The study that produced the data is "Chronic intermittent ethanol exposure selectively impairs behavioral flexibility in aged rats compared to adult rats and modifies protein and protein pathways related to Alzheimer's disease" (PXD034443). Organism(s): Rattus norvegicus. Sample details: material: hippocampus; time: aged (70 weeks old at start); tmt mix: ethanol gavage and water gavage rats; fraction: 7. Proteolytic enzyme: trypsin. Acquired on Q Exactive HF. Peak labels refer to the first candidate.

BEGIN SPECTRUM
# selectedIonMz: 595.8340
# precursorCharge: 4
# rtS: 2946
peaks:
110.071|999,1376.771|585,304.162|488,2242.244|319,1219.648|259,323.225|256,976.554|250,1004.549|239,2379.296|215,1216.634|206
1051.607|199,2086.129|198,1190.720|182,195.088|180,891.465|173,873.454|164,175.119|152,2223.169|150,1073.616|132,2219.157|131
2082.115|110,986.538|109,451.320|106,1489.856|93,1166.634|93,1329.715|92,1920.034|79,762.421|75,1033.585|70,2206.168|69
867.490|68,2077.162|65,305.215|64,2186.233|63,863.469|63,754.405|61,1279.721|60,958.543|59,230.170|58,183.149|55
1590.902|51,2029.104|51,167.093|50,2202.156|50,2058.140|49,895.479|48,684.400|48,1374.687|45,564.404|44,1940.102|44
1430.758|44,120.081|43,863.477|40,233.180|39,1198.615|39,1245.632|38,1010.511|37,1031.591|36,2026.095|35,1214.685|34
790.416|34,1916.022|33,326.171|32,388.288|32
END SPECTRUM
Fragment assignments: immonium H = 110.07, immonium F = 120.08, y1 = 175.12, y2 = 304.16, intact tag = 305.22, internal PLD = 326.17, a5 = 762.42, b5 = 790.42, a6 = 863.47, b6-H2O = 873.45, b6 = 891.47, a7 = 976.55, b7-H2O = 986.54, b7 = 1004.55, y6 = 1051.61, y7 = 1166.63, b9 = 1214.69, y8 = 1279.72, b10 = 1329.72, y9 = 1376.77, b11 = 1430.76, y10 = 1489.86, y11 = 1590.90, b14 = 2077.16
Possible sequences:
* (+304.21)-HGGSFTLPLDTVK(+304.21)DER (confidence 99%)
PTMs: a TMTpro tag on the N-terminus and a TMTpro tag on K13 | Mass error: +1.1 ppm | Matched intensity: 53% | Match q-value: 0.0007 | Protein: Microtubule-associated protein 2 (Map2, P15146) | Position in protein: 318-333 | Species: Rattus norvegicus | Measured neutral mass: 2379.307 Da